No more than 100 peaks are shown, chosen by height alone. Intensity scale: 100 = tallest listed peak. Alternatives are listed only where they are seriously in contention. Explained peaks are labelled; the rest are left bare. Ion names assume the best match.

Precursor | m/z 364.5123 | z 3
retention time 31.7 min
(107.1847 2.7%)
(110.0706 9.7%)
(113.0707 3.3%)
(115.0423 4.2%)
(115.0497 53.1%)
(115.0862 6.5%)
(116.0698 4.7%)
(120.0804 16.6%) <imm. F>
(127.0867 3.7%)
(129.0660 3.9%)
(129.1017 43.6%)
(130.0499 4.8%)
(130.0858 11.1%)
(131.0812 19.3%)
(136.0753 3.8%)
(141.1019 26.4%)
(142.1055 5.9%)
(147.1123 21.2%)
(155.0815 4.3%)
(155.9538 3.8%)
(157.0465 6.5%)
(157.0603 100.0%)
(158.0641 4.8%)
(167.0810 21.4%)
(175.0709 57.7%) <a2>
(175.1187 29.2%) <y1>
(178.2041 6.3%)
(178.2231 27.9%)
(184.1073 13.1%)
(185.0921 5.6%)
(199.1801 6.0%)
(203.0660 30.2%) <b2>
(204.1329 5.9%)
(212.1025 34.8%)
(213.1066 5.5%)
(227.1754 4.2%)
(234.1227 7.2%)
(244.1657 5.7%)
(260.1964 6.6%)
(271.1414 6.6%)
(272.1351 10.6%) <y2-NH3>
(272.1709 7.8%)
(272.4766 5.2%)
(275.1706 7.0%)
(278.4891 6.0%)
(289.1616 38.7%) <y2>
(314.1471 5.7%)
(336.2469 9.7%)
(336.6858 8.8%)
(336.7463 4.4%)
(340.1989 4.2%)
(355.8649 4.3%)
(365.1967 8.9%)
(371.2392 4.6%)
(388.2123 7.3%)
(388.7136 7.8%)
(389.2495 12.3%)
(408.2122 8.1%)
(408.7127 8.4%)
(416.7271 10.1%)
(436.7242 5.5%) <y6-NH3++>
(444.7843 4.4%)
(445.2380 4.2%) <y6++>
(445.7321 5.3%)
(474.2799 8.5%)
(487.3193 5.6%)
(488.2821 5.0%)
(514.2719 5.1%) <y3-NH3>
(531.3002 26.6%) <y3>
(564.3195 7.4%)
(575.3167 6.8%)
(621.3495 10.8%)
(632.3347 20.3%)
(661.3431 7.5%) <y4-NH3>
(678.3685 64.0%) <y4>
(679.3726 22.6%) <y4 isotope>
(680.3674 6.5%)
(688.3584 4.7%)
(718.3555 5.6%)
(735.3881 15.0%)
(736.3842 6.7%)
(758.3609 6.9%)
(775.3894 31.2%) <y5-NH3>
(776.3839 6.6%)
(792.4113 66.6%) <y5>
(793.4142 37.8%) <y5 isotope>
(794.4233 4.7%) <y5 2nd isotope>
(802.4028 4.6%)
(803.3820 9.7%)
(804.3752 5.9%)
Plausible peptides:
1. SDPNFK(gg)NR - high, 99%
PTMs: a diglycine remnant of ubiquitin on K6 | Formula: C45H70N16O16 | Precursor error: -0.5 ppm | Explained intensity: 37% | Backbone bonds with an ion: 6 of 7 | Source protein: Mitochondrial import receptor subunit TOM20 homolog (TOMM20, Q15388)

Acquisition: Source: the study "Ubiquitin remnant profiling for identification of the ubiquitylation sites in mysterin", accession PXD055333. The specimen is from Homo sapiens. Experimental condition: strain: HEK293T; material: cells; genotype: mysterin RING finger mutant (H4014N) overexpression; extract: K-ε-GG ubiquitin remnant peptide enrichment. The protease here was trypsin. Instrument: Orbitrap Fusion Lumos, HCD.